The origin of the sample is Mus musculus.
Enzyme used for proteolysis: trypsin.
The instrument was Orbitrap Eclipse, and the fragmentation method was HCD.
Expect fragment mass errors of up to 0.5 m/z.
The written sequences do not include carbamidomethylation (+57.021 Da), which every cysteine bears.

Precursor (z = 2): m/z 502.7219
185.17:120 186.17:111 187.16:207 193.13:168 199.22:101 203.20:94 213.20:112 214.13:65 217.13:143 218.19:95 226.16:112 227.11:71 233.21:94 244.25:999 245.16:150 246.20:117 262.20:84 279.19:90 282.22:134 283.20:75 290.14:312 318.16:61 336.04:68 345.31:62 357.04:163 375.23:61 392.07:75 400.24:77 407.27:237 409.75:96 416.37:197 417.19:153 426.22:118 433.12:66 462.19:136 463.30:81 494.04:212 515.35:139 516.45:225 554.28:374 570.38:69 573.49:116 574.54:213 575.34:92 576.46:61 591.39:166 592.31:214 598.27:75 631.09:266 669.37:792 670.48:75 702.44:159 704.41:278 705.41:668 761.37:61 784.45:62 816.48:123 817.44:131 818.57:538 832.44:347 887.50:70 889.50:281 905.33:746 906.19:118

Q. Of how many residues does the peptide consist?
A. Number of residues: 9.

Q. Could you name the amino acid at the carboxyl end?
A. P = proline.

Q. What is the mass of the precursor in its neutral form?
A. From (m/z − 1.00728) × 2 we get 1003.429 Da.

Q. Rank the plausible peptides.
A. {"DSDICLNAP": "99%"}

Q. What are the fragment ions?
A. b2-H2O 185.17, y2 187.16, b2 203.20, a3 290.14, b3 318.16, p-H2O(2+) 494.04, y5 574.54, y5 13C 575.34, b5 591.39, b6 704.41, y7-H2O 784.45, b7 818.57, y8 or b8 889.50

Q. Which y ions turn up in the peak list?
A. y2 and y5.

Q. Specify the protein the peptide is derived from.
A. SH2 domain-containing protein 1A (Sh2d1a, O88890), residues 118 to 126.